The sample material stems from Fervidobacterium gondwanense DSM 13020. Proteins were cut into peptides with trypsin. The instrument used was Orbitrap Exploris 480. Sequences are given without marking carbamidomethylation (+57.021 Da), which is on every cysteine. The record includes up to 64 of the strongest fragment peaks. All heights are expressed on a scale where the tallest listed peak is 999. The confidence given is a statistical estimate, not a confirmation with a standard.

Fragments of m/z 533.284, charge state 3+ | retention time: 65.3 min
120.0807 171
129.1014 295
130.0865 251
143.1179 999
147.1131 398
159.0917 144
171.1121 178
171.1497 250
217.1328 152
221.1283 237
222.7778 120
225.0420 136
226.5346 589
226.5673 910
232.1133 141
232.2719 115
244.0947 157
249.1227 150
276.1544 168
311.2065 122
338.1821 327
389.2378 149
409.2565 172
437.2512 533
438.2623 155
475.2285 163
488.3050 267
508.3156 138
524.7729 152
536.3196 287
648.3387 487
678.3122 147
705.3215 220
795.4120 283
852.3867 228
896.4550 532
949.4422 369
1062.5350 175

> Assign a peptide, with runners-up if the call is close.
VVTHVLPFDQWEK [near certain]

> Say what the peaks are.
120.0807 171 imm. F
129.1014 295 y1-18
130.0865 251 y1-17
143.1179 999 ?
147.1131 398 y1
159.0917 144 imm. W
171.1121 178 ?
171.1497 250 a2
217.1328 152 ?
221.1283 237 ?
222.7778 120 ?
225.0420 136 ?
226.5346 589 ?
226.5673 910 ?
232.1133 141 ?
232.2719 115 ?
244.0947 157 ?
249.1227 150 ?
276.1544 168 y2
311.2065 122 ?
338.1821 327 internal VTH
389.2378 149 ?
409.2565 172 a4
437.2512 533 b4
438.2623 155 b8-18^2+
475.2285 163 y7^2+
488.3050 267 ?
508.3156 138 ?
524.7729 152 ?
536.3196 287 b5
648.3387 487 ?
678.3122 147 ?
705.3215 220 y5
795.4120 283 ?
852.3867 228 y6
896.4550 532 ?
949.4422 369 y7
1062.5350 175 y8
Probable co-eluting peptide: GLTFCVLEK, charge 2, m/z 533.78; its peaks: b2 171.1121, y3 389.2378, y4 488.3050, y5 648.3387, y6 795.4120, y7 896.4550